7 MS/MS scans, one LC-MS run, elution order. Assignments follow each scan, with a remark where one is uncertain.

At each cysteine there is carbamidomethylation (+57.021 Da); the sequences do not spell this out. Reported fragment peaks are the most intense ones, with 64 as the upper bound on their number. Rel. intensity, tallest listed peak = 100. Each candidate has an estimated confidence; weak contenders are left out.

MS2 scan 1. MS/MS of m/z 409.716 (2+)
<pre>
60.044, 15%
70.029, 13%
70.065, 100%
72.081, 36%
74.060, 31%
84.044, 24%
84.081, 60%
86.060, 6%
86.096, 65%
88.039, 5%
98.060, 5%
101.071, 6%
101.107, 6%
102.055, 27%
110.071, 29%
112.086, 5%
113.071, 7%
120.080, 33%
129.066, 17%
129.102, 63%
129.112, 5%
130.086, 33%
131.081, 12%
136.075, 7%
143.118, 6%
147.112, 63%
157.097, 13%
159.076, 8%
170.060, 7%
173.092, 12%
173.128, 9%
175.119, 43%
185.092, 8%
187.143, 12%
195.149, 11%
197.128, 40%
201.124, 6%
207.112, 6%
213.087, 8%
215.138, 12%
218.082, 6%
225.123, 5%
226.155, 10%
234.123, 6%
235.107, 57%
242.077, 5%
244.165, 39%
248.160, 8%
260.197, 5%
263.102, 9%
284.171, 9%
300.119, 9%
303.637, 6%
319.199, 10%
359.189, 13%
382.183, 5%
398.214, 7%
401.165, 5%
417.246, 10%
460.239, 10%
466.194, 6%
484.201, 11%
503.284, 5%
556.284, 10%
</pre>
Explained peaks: y1 = 147.112 | b2 = 159.076 | b4 = 359.189 | b5 = 460.239 | y1-H2O = 129.102 | y1-NH3 = 130.086 | a2 = 131.081 | imm. P = 70.065 | imm. V = 72.081 | imm. T = 74.060 | imm. K-NH3 = 84.081 | imm. D = 88.039 | imm. K = 101.107
Peptide: GTTVTPDK
Match confidence: low, 45%
Also possible: something else (low, 55%)
Precursor neutral mass: 817.417 Da

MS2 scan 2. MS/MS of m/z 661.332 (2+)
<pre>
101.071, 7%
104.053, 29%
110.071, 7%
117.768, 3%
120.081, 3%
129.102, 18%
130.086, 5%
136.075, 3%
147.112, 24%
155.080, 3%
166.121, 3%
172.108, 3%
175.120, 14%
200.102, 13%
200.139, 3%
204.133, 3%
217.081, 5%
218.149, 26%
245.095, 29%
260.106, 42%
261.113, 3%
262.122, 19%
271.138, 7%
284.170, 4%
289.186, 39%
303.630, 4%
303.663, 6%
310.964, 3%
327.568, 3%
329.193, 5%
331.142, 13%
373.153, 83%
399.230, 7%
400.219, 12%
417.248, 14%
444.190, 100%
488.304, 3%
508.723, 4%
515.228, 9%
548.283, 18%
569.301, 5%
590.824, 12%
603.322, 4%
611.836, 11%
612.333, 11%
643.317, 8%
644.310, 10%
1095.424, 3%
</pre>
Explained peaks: none
Peptide: unidentified
Precursor neutral mass: 1320.649 Da

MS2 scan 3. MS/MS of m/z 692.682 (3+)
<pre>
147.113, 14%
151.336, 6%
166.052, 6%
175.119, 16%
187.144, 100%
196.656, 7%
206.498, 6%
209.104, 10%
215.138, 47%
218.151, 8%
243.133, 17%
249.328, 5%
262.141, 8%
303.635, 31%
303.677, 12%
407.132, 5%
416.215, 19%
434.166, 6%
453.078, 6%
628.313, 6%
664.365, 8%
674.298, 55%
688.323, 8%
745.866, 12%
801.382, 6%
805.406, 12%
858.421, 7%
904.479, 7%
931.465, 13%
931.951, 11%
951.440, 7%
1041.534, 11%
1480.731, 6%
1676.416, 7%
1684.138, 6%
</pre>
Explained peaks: none
Peptide: none found
Precursor neutral mass: 2075.024 Da

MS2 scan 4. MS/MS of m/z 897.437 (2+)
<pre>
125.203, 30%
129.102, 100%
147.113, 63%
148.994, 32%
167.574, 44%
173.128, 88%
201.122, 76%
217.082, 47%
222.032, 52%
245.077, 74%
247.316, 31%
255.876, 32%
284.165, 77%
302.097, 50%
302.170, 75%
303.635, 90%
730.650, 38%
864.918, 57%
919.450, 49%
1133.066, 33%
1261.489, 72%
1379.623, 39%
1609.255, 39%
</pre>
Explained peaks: none
Peptide: no reliable match
Precursor neutral mass: 1792.859 Da

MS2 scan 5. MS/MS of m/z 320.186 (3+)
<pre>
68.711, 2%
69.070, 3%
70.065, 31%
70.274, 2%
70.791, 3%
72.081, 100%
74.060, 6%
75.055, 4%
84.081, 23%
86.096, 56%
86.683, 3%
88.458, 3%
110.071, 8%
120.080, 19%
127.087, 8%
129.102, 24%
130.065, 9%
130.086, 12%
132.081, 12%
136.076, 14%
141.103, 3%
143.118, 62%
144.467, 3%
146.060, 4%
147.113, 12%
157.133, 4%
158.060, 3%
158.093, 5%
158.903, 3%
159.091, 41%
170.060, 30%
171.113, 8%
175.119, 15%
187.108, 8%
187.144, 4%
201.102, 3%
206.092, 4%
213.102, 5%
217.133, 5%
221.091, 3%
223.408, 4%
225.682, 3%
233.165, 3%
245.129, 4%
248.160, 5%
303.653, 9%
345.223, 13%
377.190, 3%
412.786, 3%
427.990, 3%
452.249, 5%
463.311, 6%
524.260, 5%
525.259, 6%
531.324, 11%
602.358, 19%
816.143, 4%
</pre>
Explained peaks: none
Peptide: not identified
Precursor neutral mass: 957.536 Da

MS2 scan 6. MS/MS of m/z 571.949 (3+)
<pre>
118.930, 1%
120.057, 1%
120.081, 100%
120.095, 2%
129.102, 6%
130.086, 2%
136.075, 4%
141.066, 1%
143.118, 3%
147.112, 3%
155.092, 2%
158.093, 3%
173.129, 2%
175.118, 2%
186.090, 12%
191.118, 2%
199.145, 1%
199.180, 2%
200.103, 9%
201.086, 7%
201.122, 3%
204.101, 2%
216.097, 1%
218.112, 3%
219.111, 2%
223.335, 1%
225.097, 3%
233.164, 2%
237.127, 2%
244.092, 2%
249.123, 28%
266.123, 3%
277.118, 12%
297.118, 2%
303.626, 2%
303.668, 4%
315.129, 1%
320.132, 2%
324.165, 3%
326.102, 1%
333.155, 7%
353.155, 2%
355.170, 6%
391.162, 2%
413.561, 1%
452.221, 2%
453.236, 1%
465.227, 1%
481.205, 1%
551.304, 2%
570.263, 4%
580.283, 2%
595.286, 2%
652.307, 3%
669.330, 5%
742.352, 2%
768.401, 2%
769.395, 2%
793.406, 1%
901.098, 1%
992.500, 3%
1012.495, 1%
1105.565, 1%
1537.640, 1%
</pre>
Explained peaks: none
Peptide: unidentified
Precursor neutral mass: 1712.825 Da

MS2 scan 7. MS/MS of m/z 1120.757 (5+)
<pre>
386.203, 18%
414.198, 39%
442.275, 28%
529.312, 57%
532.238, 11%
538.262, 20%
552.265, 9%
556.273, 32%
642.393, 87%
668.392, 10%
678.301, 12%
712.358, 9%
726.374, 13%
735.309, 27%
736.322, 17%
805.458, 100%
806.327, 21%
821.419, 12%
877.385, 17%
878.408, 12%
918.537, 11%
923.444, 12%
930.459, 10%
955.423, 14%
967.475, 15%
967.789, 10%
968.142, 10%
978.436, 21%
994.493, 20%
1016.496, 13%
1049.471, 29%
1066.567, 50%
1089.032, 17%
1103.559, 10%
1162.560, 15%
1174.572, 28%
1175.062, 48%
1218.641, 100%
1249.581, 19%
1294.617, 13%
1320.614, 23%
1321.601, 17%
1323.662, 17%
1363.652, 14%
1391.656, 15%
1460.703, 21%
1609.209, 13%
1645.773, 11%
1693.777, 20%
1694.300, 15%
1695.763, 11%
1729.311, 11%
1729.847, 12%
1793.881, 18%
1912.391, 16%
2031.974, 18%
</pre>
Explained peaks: none
Peptide: none found
Precursor neutral mass: 5598.749 Da

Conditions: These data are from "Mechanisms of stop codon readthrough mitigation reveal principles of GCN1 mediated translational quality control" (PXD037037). Species listed for the study: Caenorhabditis elegans and Homo sapiens. Protein digestion was performed with trypsin. Mass spectrometer Q Exactive HF, fragmentation HCD.